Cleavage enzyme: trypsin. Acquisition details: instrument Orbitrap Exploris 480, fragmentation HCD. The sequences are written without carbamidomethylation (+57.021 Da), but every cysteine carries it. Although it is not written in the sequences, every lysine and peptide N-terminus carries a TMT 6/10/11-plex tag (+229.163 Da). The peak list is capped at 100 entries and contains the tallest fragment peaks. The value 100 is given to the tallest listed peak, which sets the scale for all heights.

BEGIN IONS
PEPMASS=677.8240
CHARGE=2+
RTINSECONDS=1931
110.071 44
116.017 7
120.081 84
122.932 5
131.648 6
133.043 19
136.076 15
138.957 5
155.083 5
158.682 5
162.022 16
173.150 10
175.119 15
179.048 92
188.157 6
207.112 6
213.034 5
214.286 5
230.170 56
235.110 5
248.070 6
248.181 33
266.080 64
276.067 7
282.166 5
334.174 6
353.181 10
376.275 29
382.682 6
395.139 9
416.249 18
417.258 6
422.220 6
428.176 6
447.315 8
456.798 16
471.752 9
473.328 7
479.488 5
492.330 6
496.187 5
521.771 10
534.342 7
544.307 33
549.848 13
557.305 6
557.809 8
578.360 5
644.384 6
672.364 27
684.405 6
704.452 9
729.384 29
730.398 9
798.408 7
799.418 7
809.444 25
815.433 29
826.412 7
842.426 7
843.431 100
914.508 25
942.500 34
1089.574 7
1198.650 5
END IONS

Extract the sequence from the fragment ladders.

The precursor ion (m/z 677.8240, charge 2+) has a neutral mass of 1353.633 Da.

b series, N-terminal residue first, counted from a proton (1.007):
b1 416.249: +415.242 = W with the terminal +229.16
b2 544.307: +128.058 = Q
b3 672.364: +128.057 = Q
b4 729.384: +57.020 = G
b5 843.431: +114.047 = N
b6 942.500: +99.069 = V
b7 1089.574: +147.074 = F
MH+ less water exceeds the last b ion by 247.06, corresponding to a gap (could be C(+57.02) + S, in either order)

Combined: WQQGNVF<247.06>. These steps give only the mass of each gap.

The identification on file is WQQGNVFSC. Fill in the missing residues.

The gap of 247.06 is SC[Carbamidomethyl], calculated 247.063.
The peptide's calculated mass is 1353.634 Da.

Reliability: secure, 99%
Fragment matches: 843.431 -> b5, 179.048 -> y1, 120.081 -> immonium F, 266.080 -> y2, 230.170 -> cleaved tag, 942.500 -> b6, 544.307 -> b2, 815.433 -> a5, 729.384 -> b4, 672.364 -> b3, 914.508 -> a6, 133.043 -> immonium C(cam), 416.249 -> b1, 395.139 -> y3-H2O, 1089.574 -> b7, 207.112 -> int FS-CO, 334.174 -> int VFS, 248.070 -> y2-H2O, 235.110 -> int FS